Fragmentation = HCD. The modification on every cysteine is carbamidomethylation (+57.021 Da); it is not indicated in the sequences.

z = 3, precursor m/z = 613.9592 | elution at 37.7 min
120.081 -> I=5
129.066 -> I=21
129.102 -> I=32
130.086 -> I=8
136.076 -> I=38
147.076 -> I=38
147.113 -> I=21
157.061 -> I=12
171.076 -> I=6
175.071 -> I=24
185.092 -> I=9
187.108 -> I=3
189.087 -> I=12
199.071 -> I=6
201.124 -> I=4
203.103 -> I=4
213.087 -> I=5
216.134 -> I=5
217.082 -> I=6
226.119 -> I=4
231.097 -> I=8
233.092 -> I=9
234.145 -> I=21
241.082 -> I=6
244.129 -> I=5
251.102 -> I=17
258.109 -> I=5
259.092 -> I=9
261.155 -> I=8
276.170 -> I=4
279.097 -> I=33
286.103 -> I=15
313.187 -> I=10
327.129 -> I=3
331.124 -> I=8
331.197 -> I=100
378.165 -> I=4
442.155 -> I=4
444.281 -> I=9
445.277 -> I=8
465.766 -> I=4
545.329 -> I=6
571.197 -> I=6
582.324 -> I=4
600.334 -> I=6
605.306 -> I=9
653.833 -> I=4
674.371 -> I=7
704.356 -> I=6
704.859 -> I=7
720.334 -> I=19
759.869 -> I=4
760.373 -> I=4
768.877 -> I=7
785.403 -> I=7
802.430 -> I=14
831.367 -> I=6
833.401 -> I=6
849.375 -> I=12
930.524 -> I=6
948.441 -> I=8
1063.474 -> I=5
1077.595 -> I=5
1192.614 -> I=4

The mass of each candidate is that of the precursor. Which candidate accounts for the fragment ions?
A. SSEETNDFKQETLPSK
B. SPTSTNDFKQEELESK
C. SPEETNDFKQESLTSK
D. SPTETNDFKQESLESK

Choose A, SSEETNDFKQETLPSK.

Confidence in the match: almost certain, 99%
Peaks accounted for:
Imm-F 120.081
y(1)-H2O 129.102
y(1)-NH3 130.086
a(2) 147.076
y(1) 147.113
b(2)-H2O 157.061
b(2) 175.071
internal PS 185.092
internal SE-CO 189.087
internal SE-H2O 199.071
internal ET-CO 203.103
internal ET-H2O 213.087
y(2)-H2O 216.134
internal SE 217.082
internal ET 231.097
y(2) 234.145
internal EE-H2O 241.082
internal QE 258.109
internal EE 259.092
internal FK 276.170
b(3)-H2O 286.103
y(3)-H2O 313.187
internal TND 331.124
y(3) 331.197
y(4) 444.281
y(8)(2+) 465.766
y(5) 545.329
y(11)(2+) 653.833
y(6) 674.371
y(12)(2+) 704.356
y(12)(2+) M+1 704.859
y(13)-H2O(2+) 759.869
y(13)-NH3(2+) 760.373
y(13)(2+) 768.877
y(7)-NH3 785.403
y(7) 802.430
y(14)(2+) 833.401
y(8) 930.524
y(9) 1077.595
y(10) 1192.614